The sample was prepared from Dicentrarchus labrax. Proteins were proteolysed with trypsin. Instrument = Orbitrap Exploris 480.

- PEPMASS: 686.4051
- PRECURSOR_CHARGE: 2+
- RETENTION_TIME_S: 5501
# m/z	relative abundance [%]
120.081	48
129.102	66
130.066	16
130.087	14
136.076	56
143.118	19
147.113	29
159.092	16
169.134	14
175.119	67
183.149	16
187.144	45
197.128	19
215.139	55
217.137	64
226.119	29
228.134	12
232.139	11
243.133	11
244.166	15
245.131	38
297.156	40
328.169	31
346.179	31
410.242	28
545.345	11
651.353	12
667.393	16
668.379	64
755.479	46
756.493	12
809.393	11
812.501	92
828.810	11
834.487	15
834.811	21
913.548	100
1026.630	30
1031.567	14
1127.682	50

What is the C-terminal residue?
R, that is, arginine.

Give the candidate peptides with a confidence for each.
MLTLTGPLSIIGR [0.99]

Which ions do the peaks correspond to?
175.119 = y1 +R, 232.139 = y2 +G, 545.345 = y5 +SII, 755.479 = y7 +PL, 812.501 = y8 +G, 913.548 = y9 +T, 1026.630 = y10 +L, 1127.682 = y11 +T, 245.131 = b2 +ML, 346.179 = b3 +T, 328.169 = b3-H2O, 217.137 = a2, 187.144 = int(LT-CO), 197.128 = int(LT-H2O), 215.139 = int(LT)

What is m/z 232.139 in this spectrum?
At m/z 232.139 the ion is y2, which denotes the last 2 residues (GR), charge 1+.

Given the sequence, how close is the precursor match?
The theoretical value, m/z 686.4051, yields a relative error of +0.1 ppm.